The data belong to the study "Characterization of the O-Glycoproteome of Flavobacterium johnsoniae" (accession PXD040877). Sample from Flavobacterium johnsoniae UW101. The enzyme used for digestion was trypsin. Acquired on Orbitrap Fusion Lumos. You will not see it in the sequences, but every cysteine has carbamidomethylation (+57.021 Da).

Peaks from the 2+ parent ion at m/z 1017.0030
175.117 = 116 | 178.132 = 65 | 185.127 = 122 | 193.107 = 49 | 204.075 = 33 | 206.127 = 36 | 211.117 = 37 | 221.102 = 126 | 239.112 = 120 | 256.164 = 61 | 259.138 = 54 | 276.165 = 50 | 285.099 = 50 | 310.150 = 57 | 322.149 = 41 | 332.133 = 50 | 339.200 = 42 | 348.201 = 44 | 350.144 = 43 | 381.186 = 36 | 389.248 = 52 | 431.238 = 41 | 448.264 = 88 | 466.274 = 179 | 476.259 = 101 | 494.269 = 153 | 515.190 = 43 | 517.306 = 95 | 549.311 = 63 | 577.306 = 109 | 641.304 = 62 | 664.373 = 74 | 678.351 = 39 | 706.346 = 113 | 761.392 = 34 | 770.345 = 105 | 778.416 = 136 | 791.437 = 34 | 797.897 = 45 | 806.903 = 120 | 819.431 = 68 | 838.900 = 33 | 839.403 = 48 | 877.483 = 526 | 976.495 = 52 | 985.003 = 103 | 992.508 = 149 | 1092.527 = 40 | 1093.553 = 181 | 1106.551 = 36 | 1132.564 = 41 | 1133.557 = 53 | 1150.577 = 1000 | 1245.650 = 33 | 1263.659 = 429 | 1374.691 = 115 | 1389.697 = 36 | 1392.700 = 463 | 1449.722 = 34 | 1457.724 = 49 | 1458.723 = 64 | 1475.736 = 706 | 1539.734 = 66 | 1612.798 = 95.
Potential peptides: {"LAATHM(ox)EIGTDVNFGALTR": 0.99}
PTMs: oxidation on M6 | Monoisotopic mass: 2032.0048 Da | Error: -6.6 ppm | Intensity explained: 87% | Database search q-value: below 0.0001 | Observed mass: 2031.991 Da | Order not fixed by the main ion series: L1-A2, G15-A16
Assigned peaks:
175.117,y1
276.165,y2
389.248,y3
517.306,y5
664.373,y6
778.416,y7
877.483,y8
992.508,y9
1093.553,y10
1150.577,y11
1263.659,y12
1392.700,y13
1539.734,y14
838.900,y15++
185.127,b2
256.164,b3
494.269,b5
641.304,b6
770.345,b7
259.138,y2-NH3
761.392,y7-NH3
1132.564,y11-H2O
1133.557,y11-NH3
1245.650,y12-H2O
1374.691,y13-H2O
1475.736,y14-CH4SO
1612.798,y15-CH4SO
806.903,y15-CH4SO++
339.200,b4-H2O
476.259,b5-H2O
577.306,b6-CH4SO
706.346,b7-CH4SO
819.431,b8-CH4SO
1092.527,b11-CH4SO
466.274,a5
985.003,precursor-CH4SO++
211.117,int TH-CO
221.102,int TH-H2O
239.112,int TH
285.099,int HM(ox)
310.150,int ATH
381.186,int AATH
515.190,int THM(ox)E
839.403,y15++ M+1